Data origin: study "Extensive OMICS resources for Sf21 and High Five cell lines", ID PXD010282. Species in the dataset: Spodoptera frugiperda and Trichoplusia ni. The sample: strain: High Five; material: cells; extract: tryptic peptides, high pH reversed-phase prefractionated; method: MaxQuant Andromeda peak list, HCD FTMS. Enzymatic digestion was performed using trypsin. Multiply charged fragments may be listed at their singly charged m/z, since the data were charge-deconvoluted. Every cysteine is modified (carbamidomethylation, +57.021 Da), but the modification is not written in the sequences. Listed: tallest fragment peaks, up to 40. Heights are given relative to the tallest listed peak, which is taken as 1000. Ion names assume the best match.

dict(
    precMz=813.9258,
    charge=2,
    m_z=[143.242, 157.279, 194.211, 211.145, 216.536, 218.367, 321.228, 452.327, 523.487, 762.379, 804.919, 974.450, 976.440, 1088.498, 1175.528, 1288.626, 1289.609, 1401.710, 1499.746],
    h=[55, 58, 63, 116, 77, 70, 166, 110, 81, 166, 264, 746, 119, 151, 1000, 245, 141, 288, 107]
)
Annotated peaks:
211.145	int. PL
321.228	b(3)-H2O
452.327	b(4)
762.379	y(7)
804.919	parent-H2O^2+
974.450	y(9)
1088.498	y(10)
1175.528	y(11)
1288.626	y(12)
1401.710	y(13)
Match: KPLISNPDSAENSVR, probability 0.90
Modifications: none
Theoretical neutral mass: 1625.8373 Da
Matched intensity: 81%
Cleavages seen: 6 of 14
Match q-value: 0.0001
Protein match: Nuclear pore complex protein Nup98-Nup96 (LOC113508908, A0A7E5X573)
Position in protein: 769-783